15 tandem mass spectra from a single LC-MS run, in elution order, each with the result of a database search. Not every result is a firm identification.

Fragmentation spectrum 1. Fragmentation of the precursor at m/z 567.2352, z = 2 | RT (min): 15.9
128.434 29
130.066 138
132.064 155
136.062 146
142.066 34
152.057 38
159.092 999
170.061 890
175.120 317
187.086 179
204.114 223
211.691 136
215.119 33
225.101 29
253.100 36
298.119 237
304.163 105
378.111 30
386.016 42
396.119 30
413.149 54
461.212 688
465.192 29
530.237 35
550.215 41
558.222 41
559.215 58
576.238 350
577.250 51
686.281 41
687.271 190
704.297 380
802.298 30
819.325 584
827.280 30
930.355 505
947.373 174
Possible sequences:
1. WQDQN[+0.9840]GNDR (confidence 0.99)
Calculated monoisotopic mass: 1132.4534 Da | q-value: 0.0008 | Protein match: Single-stranded DNA-binding protein (ssb, P0C118) | Residues whose order the peaks leave open: W1-Q2, G6-D8
Interpreted peaks: 159.092 [imm W], 175.120 [y1], 298.119 [b2-NH3], 413.149 [b3-NH3], 461.212 [y4], 465.192 [y8-H2O++], 559.215 [y5-NH3], 576.238 [y5], 686.281 [y6-H2O], 687.271 [y6-NH3], 704.297 [y6], 802.298 [y7-NH3], 819.325 [y7], 930.355 [y8-NH3]

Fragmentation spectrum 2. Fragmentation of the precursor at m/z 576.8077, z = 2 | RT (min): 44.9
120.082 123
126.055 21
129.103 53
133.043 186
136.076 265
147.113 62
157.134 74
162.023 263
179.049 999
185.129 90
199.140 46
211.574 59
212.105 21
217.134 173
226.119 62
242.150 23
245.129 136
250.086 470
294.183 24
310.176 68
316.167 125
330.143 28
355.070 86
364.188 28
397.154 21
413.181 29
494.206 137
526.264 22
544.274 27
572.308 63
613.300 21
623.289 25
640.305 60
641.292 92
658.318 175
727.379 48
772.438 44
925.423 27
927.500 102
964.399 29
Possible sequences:
1. PQSIAQYAFK (confidence 0.60)
Interpreted peaks: 120.082 [imm F], 129.103 [y1-H2O], 136.076 [imm Y], 147.113 [y1], 226.119 [b2], 294.183 [y2], 727.379 [y6], 927.500 [y8]

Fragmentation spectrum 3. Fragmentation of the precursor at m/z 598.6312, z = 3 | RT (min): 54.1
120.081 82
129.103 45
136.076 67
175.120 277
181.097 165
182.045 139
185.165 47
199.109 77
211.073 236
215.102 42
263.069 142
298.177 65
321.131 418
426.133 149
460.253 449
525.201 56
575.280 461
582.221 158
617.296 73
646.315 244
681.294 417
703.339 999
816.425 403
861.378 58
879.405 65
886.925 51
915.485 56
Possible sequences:
1. DM[+15.9949]YVGVPTVIGAN[+0.9840]GVER (confidence 0.99)
Calculated monoisotopic mass: 1792.8666 Da | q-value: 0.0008 | Protein match: Malate dehydrogenase (mdh, Q57AX1) | Residues whose order the peaks leave open: D1-M2, P7-T8, G14-E16
Interpreted peaks: 136.076 [imm Y], 175.120 [y1], 181.097 [internal PT-H2O], 199.109 [internal PT], 263.069 [b2], 298.177 [internal VPT], 426.133 [b3], 460.253 [y4], 525.201 [b4], 575.280 [y5], 582.221 [b5], 617.296 [b6-CH4SO], 646.315 [y6], 681.294 [b6], 703.339 [y7], 816.425 [y8], 861.378 [b8-H2O], 879.405 [b8], 915.485 [y9]

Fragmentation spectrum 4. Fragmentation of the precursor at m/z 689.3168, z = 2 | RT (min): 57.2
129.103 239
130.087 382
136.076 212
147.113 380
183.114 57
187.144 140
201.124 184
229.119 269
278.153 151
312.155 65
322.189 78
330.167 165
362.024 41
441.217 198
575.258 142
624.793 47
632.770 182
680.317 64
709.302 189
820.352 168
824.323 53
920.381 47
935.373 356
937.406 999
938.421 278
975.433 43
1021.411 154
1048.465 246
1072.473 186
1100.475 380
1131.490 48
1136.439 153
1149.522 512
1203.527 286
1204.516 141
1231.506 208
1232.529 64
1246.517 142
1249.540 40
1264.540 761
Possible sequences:
1. IDTLDELDYMK and a sodium ion in place of a proton (+21.982 Da), position not fixed by the fragments (confidence 0.90)
Protein match: Aconitate hydratase (acnA, Q57FS8)
Interpreted peaks: 129.103 [y1-H2O], 130.087 [y1-NH3], 136.076 [imm Y], 147.113 [y1], 201.124 [a2], 229.119 [b2], 278.153 [y2], 312.155 [b3-H2O], 330.167 [b3], 441.217 [y3], 575.258 [y9++], 632.770 [y10++], 680.317 [precursor-H2O++], 709.302 [b6], 820.352 [y6], 935.373 [y7], 937.406 [b8], 1048.465 [y8], 1100.475 [b9], 1131.490 [y9-H2O], 1149.522 [y9], 1203.527 [a10], 1231.506 [b10], 1246.517 [y10-H2O], 1264.540 [y10]

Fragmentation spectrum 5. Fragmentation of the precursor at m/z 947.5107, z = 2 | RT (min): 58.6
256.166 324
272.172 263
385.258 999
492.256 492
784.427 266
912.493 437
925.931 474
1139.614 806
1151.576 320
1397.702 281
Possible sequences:
1. AALLQEEGAVQGNLDPLR (confidence 0.90)
Calculated monoisotopic mass: 1892.9956 Da | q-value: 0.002 | Protein match: Uroporphyrinogen decarboxylase (hemE, Q57AJ2) | Residues whose order the peaks leave open: A1-L3, L4-Q5, G8-V10, G12-D15, P16-R18
Interpreted peaks: 256.166 [b3], 385.258 [y3], 784.427 [y7], 912.493 [y8], 1139.614 [y11], 1397.702 [y13]

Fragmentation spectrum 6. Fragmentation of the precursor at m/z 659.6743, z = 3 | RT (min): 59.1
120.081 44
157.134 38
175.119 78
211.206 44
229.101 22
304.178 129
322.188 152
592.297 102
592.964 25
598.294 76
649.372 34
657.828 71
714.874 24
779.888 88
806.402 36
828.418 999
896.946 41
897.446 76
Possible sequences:
1. AIHPMLPAAEQFPYTIR with a sodium ion in place of a proton (+21.982 Da) (unlocalised) (confidence 0.40)
Interpreted peaks: 120.081 [imm F], 157.134 [a2], 175.119 [y1], 229.101 [internal PM], 304.178 [b3-H2O], 322.188 [b3], 649.372 [y5], 657.828 [y11++], 779.888 [y13++], 828.418 [y14++], 896.946 [y15++], 897.446 [y15++ iso1]

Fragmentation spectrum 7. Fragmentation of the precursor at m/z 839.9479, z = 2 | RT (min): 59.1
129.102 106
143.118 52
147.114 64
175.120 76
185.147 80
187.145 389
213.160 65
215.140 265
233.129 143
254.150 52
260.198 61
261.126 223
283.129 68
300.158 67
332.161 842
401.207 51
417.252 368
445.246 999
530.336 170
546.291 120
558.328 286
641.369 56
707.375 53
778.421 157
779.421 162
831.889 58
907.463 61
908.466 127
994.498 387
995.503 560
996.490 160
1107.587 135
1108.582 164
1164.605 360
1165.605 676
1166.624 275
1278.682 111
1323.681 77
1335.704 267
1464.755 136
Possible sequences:
1. TLEGLGLSEANAYAIR as its M+1 isotope (confidence 0.99)
Calculated monoisotopic mass: 1676.8733 Da | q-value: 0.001 | Protein match: Hypothetical lutathione-regulated potassium-efflux system protein (BruAb2_0206, Q579N5) | Residues whose order the peaks leave open: T1-L2, E3-G4, N11-I15
Interpreted peaks: 175.120 [y1], 187.145 [a2], 215.140 [b2], 300.158 [internal LEG], 401.207 [b4], 707.375 [y6], 778.421 [y7], 779.421 [y7 iso1], 907.463 [y8], 908.466 [y8 iso1], 994.498 [y9], 995.503 [y9 iso1], 1107.587 [y10], 1108.582 [y10 iso1], 1164.605 [y11], 1165.605 [y11 iso1]

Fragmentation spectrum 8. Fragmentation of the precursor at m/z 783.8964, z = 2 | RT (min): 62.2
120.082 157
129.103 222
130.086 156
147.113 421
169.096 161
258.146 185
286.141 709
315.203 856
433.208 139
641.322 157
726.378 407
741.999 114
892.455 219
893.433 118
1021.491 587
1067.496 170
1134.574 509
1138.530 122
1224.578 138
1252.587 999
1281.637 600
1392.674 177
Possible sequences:
1. DGIFLEQLEANPAK, carrying a sodium ion in place of a proton (+21.982 Da) at an undetermined site (confidence 0.90)
Protein match: Fumarate hydratase class I (fumB, Q57DG1)
Interpreted peaks: 120.082 [imm F], 129.103 [y1-H2O], 130.086 [y1-NH3], 147.113 [y1], 169.096 [internal PA], 258.146 [a3], 286.141 [b3], 315.203 [y3], 433.208 [b4], 641.322 [y11++], 726.378 [y13++], 892.455 [y8], 1021.491 [y9], 1067.496 [b9], 1134.574 [y10], 1138.530 [b10], 1224.578 [a11], 1252.587 [b11], 1281.637 [y11]

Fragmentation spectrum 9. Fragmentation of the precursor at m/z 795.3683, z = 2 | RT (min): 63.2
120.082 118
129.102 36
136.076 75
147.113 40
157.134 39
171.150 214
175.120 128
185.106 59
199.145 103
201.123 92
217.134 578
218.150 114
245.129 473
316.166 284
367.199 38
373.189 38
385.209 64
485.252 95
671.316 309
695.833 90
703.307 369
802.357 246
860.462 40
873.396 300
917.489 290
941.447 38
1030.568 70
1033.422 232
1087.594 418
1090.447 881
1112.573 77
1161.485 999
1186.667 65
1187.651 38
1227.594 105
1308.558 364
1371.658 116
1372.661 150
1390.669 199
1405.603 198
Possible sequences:
1. LAPFAGC[+57.0215]AMGEYFR (confidence 0.99)
Calculated monoisotopic mass: 1588.7167 Da | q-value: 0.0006 | Protein match: ATP synthase subunit alpha (atpA, Q57B86) | Residues whose order the peaks leave open: L1-A2, G10-E11, Y12-F13
Interpreted peaks: 120.082 [imm F], 136.076 [imm Y], 157.134 [a2], 175.120 [y1], 217.134 [internal PF-CO], 245.129 [internal PF], 316.166 [internal APF], 373.189 [internal PFAG], 485.252 [y3], 671.316 [y5], 703.307 [y12++], 802.357 [y6], 873.396 [y7], 1033.422 [y8], 1090.447 [y9], 1161.485 [y10], 1308.558 [y11], 1405.603 [y12]

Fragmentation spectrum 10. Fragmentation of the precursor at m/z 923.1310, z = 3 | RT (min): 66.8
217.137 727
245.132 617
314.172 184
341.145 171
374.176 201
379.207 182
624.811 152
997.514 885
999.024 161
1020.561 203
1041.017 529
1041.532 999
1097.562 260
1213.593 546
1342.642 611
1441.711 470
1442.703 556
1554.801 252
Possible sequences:
1. MLEAEISPAGDVIVEGHNVGQLEGFR (confidence 0.90)
Calculated monoisotopic mass: 2766.3647 Da | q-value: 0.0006 | Protein match: ATP-dependent helicase (BruAb1_1754, Q57BB2) | Residues whose order the peaks leave open: M1-L2, A4-E5, P8-V12, G16-E23, G24-R26
Interpreted peaks: 217.137 [a2], 245.132 [b2], 314.172 [internal LEA], 341.145 [internal PAGD], 374.176 [b3], 379.207 [y3], 997.514 [y19++], 1041.017 [y20++], 1097.562 [y21++], 1213.593 [b12], 1342.642 [y12], 1441.711 [y13], 1442.703 [y13 iso1], 1554.801 [b15]

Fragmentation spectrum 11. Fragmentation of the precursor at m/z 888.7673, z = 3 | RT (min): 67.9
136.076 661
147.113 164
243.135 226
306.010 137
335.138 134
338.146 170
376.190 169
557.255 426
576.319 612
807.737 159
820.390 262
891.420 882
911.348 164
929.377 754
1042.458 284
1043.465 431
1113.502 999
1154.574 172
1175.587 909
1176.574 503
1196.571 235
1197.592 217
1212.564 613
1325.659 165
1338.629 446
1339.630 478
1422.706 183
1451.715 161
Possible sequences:
1. EHAFSQDGGLAVLYGNLAEDGC[+57.0215]IVK as its M+1 isotope (confidence 0.90)
Calculated monoisotopic mass: 2662.2697 Da | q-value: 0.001 | Protein match: Dihydroxy-acid dehydratase (ilvD, Q57FS2) | Residues whose order the peaks leave open: E1-A3, F4-G9, G15-L17, E19-D20, G21-V24
Interpreted peaks: 136.076 [imm Y], 147.113 [y1], 335.138 [internal YGN], 338.146 [b3], 557.255 [b11++], 576.319 [y5], 820.390 [y7], 891.420 [y8], 911.348 [b9-H2O], 929.377 [b9], 1042.458 [b10], 1043.465 [b10 iso1], 1113.502 [b11], 1154.574 [y22-H2O++], 1175.587 [y11], 1212.564 [b12], 1325.659 [b13], 1338.629 [y12], 1339.630 [y12 iso1], 1451.715 [y13]

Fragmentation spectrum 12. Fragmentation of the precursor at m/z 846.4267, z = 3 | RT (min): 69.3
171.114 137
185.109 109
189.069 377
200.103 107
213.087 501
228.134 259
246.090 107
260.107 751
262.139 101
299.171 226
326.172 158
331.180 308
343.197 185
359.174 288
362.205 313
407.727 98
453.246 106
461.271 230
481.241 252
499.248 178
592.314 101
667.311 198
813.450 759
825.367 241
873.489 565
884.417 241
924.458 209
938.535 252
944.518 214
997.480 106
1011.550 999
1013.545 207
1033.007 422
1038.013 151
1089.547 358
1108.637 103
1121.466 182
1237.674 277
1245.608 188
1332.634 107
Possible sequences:
1. AAGADIIDLGMGN[+0.9840]PDLPTPQNIVDK as its M+1 isotope (confidence 0.60)
Interpreted peaks: 200.103 [b3], 246.090 [internal GMG], 262.139 [y2], 326.172 [internal PDL], 343.197 [y3-H2O], 359.174 [internal LGMG], 453.246 [internal PQNI], 481.241 [b6-H2O], 499.248 [b6], 813.450 [y7], 1011.550 [y9]

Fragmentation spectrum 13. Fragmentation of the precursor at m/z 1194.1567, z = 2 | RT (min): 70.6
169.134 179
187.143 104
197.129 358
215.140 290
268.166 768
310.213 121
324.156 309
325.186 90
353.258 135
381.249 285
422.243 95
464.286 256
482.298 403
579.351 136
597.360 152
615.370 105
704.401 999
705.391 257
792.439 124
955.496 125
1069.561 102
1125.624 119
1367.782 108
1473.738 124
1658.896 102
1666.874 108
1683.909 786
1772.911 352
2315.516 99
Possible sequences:
1. LTLTSVNYQNKPNPIPVALTGF (confidence 0.90)
Calculated monoisotopic mass: 2386.2896 Da | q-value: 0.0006 | Protein match: Invasion associated locus B family protein (BruAb2_0649, Q577X4) | Residues whose order the peaks leave open: L1-T2, L3-V6, Y8-Q9, N10-K11, P12-I15, P16-L19, T20-F22
Interpreted peaks: 187.143 [a2], 197.129 [b2-H2O], 215.140 [b2], 268.166 [internal PVA], 310.213 [b3-H2O], 324.156 [y3], 325.186 [internal NPI], 381.249 [internal IPVA], 422.243 [internal PNPI], 482.298 [internal PVALT], 597.360 [b6-H2O], 615.370 [b6], 704.401 [y7], 1125.624 [y11], 1367.782 [y13], 1658.896 [y15], 1666.874 [b15-NH3], 1683.909 [b15], 1772.911 [y16]

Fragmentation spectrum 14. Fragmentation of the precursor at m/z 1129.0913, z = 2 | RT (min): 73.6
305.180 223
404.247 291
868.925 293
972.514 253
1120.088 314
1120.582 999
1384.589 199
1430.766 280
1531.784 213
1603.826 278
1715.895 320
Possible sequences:
1. QADGAVLATYGETAVLATVVSAK + a sodium ion in place of a proton (+21.982 Da) (site open) (confidence 0.40)
Interpreted peaks: 305.180 [y3], 404.247 [y4], 1531.784 [y15], 1715.895 [y17]

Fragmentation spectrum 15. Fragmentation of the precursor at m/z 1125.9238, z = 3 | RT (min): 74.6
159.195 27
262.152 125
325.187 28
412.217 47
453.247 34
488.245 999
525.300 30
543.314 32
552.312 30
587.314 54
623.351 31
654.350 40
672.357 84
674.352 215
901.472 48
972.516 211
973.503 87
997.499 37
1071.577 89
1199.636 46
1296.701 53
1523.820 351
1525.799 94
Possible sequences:
1. ASASLLEPITIEAYGSTM[+15.9949]PINQVANISVPESR as its M+1 isotope (confidence 0.90)
Calculated monoisotopic mass: 3373.7075 Da | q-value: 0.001 | Protein match: Ribosome-recycling factor (frr, Q57CY0) | Residues whose order the peaks leave open: A1-L6, P8-A13, Y14-M18, P19-N21, N25-I26, P29-E30, S31-R32
Interpreted peaks: 262.152 [y2], 325.187 [internal PIN], 412.217 [b5-H2O], 453.247 [internal PINQ], 488.245 [y4], 525.300 [b6-H2O], 543.314 [b6], 552.312 [internal PINQV], 587.314 [y5], 623.351 [internal PINQVA], 654.350 [b7-H2O], 672.357 [b7], 674.352 [y6], 901.472 [y8], 972.516 [y9], 1071.577 [y10], 1199.636 [y11], 1296.701 [b13], 1523.820 [y14]

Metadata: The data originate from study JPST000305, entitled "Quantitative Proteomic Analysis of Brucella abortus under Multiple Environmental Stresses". In terms of species, the sample is from Brucella abortus. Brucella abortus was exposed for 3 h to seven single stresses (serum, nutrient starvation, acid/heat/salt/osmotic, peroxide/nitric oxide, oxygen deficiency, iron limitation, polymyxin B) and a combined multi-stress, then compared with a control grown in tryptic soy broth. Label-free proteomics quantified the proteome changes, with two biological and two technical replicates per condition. Recorded for this sample: strain: 104-M; material: cells. Enzyme used for proteolysis: trypsin. Instrument used: Q Exactive.